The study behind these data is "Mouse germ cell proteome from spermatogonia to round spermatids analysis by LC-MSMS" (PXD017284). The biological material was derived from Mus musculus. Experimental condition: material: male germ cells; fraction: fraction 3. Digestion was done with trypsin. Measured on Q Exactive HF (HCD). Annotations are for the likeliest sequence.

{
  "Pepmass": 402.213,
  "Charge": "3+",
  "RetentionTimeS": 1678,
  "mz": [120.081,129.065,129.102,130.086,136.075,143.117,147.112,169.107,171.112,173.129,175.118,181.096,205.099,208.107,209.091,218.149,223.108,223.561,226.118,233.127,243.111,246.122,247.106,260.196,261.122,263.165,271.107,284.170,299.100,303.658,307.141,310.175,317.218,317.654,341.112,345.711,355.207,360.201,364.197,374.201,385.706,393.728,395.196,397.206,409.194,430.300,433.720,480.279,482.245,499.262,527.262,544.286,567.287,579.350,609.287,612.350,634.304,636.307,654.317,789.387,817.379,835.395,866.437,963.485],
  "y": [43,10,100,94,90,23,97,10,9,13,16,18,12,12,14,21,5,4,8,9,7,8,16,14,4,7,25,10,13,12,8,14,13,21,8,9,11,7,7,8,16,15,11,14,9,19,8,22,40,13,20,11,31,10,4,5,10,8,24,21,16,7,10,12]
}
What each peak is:
ion	m/z
b2	129.065
y1-H2O	129.102
y1-NH3	130.086
imm Y	136.075
y1	147.112
y2	310.175
internal PTR	355.207
y3	397.206
y7^2	433.720
y8^2	482.245
internal PTRPD	567.287
y5	609.287
internal PTRPDS	654.317
y7	866.437
y8	963.485
Match: AGLPTRPDSYK (prob. 0.99)
Modified residues: none; Elemental formula: C53H85N15O17; Calculated mass: 1203.6248 Da; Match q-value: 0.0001; Protein match: WD repeat-containing protein 90 (Wdr90, Q6ZPG2); Position in protein: 1197-1207; Organism: Mus musculus; Observed mass: 1203.617 Da; Stretches of unproven order: A1-G2, T5-R6, P7-D8